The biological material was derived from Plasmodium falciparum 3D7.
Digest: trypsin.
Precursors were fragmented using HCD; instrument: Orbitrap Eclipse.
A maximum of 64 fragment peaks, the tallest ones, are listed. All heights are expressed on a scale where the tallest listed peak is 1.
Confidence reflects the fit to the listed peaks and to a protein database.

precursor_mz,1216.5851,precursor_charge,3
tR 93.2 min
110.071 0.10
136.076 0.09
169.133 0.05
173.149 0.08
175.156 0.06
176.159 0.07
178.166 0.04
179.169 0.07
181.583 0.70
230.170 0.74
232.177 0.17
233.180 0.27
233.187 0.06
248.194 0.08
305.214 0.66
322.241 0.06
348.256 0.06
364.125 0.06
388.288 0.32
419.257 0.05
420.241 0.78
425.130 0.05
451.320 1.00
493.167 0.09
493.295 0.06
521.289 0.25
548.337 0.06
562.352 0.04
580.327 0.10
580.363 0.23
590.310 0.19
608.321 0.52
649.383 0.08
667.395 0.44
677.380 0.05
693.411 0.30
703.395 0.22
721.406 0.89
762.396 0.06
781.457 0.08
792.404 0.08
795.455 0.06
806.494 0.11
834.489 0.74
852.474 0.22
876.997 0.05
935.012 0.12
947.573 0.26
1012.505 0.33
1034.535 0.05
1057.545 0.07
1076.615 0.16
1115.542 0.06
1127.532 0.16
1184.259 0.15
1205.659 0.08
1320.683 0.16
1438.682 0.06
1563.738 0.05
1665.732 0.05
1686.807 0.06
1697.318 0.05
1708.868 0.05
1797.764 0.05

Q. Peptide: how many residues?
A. 23 residues.

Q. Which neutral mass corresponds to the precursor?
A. Neutral mass = 3 × (m/z − 1.00728) = 3646.733 Da.

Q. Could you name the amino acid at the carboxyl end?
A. Lysine, K.

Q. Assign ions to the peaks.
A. y1 (451.320), y2 (580.363), y3 (667.395), y4 (795.455), y5 (852.474), y6 (1012.505), y7 (1127.532), b1 (420.241), b2 (521.289), b3 (608.321), b4 (721.406), b5 (834.489), b6 (947.573), b7 (1076.615), b8 (1205.659), b9 (1320.683), b10^2 (876.997), y2-H2O (562.352), y3-H2O (649.383), y10-H3PO4 (1438.682), y13-H3PO4 (1797.764), y14-H3PO4^2 (1115.542), b3-H2O (590.310), b4-H2O (703.395), a2 (493.295), a3 (580.327), a4 (693.411), a5 (806.494), internal-DK[+304.2071] (548.337), internal-EDK[+304.2071] (677.380), internal-EDK[+304.2071]D (792.404), intact tag (305.214)

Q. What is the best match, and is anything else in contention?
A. [+304.2071]-DTSLIIEEDK[+304.2071]DEDS[+79.9663]ELDC[+57.0215]GQSEK[+304.2071] 99%

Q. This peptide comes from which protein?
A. Serine/threonine-protein phosphatase (PF3D7_0925400, Q8I2Q4), residues 43 to 65.

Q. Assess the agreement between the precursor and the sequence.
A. Computed m/z 1216.5828, giving +1.9 ppm error.